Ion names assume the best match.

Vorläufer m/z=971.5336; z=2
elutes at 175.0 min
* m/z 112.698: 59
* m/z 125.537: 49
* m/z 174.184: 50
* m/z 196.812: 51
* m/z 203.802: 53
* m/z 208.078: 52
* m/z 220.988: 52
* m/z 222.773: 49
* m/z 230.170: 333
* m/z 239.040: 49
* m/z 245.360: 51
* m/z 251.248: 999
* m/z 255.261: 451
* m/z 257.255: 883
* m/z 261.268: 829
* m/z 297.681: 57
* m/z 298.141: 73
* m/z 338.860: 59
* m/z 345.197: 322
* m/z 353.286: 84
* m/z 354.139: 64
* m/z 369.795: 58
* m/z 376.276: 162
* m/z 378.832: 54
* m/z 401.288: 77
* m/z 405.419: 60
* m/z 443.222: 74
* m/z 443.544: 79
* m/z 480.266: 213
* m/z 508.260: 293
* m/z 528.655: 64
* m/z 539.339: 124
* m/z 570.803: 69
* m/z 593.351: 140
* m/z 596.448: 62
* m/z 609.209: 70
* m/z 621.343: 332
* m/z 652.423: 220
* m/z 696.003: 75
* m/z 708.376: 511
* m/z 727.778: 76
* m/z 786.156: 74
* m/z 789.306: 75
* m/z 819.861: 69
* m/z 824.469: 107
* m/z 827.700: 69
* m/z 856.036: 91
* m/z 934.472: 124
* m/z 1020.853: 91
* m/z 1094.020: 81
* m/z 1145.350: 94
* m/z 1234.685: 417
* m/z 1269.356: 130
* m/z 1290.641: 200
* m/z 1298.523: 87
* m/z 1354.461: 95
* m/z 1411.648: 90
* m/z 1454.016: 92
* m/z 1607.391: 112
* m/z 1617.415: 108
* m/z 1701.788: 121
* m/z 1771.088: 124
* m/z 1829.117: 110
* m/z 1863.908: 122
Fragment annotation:
376.276: y1+
539.339: y2+
652.423: y3+
824.469: y5+
1234.685: y9+
345.197: b1+
508.260: b2+
621.343: b3+
708.376: b4+
934.472: b6+
1290.641: b10+
480.266: a2+
593.351: a3+
298.141: internal-PEA
230.170: intact tag
ID: (tmt)-DYLSPEALGDLYK(tmt) (prob. 0.99)
PTMs: a TMT 6/10/11-plex tag on the N-terminus and a TMT 6/10/11-plex tag on K13 | Molecular formula: C84[13C]8H142N16[15N]2O27 | Precursor error: +1.3 ppm | Matched intensity: 35% | Bonds covered: 9 of 12

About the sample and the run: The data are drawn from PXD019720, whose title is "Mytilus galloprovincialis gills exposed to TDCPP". Species sampled: Mytilus galloprovincialis. Sample details: run type: fraction series; material: gills; mixed conditions: control, solvent control (acetone) and TDCPP 10 µg/L at 7 and 28 days; extract: high pH reversed-phase peptide fraction; fraction: fraction 4. Peptides were produced with trypsin as the protease. The data come from LTQ Orbitrap Elite.